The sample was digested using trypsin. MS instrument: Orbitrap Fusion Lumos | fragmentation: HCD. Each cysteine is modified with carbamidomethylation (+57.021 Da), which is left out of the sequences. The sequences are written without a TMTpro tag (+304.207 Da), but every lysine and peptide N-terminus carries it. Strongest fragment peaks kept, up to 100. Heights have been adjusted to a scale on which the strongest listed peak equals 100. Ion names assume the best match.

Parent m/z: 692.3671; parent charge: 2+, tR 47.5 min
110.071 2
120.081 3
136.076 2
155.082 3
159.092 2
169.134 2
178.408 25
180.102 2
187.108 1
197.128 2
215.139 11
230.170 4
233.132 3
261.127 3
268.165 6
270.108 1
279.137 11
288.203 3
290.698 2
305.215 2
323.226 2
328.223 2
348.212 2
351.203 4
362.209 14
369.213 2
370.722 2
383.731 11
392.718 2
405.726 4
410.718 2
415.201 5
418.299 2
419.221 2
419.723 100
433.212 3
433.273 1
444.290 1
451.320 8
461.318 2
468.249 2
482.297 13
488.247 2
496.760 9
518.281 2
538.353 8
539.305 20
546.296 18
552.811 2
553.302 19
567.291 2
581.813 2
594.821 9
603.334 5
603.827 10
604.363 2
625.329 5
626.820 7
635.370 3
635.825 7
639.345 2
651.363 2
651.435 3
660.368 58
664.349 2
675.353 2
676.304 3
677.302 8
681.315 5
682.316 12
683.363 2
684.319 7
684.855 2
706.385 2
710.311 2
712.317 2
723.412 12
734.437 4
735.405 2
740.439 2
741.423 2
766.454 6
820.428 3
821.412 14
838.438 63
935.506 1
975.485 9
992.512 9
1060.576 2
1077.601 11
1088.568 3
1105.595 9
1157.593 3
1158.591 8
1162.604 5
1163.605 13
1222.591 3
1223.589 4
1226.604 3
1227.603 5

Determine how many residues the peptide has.
It contains 9 residues.

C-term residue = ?
It is leucine or isoleucine (L/I).

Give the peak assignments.
279.137: y2
546.296: y5
461.318: b1
723.412: b3
838.438: b4
419.723: b4++
468.249: b5++
992.512: b6
496.760: b6++
1105.595: b7
553.302: b7++
626.820: b8++
215.139: y2-CH4SO
261.127: y2-H2O
328.223: y3-CH4SO
482.297: y5-CH4SO
706.385: b3-NH3
820.428: b4-H2O
821.412: b4-NH3
410.718: b4-H2O++
975.485: b6-NH3
488.247: b6-NH3++
1088.568: b7-NH3
1077.601: a7
660.368: precursor-CH4SO++
683.363: precursor-H2O++
155.082: int(PG)
268.165: int(PGL)
270.108: int(DPG)
415.201: int(PGLM(+15.99))
120.081: F immonium
305.215: cleaved tag

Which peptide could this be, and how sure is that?
RFDDPGLM(+15.99)L (confident)

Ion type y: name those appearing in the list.
y2 and y5.

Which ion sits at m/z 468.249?
m/z 468.249 is assigned as b5++, that is, the first 5 residues (RFDDP), charge 2+.